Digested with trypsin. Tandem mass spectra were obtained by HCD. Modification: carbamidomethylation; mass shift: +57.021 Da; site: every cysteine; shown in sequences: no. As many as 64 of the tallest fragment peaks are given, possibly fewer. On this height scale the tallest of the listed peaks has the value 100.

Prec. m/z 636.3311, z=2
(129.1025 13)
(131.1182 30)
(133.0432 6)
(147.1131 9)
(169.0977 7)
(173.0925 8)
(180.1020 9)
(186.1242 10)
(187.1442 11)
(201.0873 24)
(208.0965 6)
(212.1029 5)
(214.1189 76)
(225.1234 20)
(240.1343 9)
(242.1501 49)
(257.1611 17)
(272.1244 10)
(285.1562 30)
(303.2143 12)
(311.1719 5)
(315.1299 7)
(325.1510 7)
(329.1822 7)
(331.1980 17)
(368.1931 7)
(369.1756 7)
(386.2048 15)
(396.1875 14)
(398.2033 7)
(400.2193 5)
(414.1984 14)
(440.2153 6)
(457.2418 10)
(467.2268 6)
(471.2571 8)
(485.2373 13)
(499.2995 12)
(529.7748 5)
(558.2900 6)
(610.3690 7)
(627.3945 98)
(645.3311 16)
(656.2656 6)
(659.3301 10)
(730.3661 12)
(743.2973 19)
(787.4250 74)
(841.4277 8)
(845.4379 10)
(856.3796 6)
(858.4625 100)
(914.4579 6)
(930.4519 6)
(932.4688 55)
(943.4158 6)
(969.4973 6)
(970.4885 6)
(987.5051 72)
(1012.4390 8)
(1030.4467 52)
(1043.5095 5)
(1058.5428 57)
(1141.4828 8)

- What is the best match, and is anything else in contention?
  GGVAEACPNIRK
Assignment confidence: 0.99

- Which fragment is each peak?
  129.1025 (y_1-H2O); 133.0432 (Imm-C(cam)); 147.1131 (y_1); 173.0925 (internal AE-CO); 186.1242 (a_3); 201.0873 (internal AE); 212.1029 (internal PN); 214.1189 (b_3); 257.1611 (a_4); 272.1244 (internal AEA); 285.1562 (b_4); 303.2143 (y_2); 386.2048 (a_5); 396.1875 (b_5-H2O); 414.1984 (b_5); 457.2418 (a_6); 467.2268 (b_6-H2O); 485.2373 (b_6); 529.7748 (y_9^2); 610.3690 (y_5-NH3); 627.3945 (y_5); 787.4250 (y_6); 841.4277 (y_7-NH3); 858.4625 (y_7); 969.4973 (y_8-H2O); 987.5051 (y_8); 1058.5428 (y_9)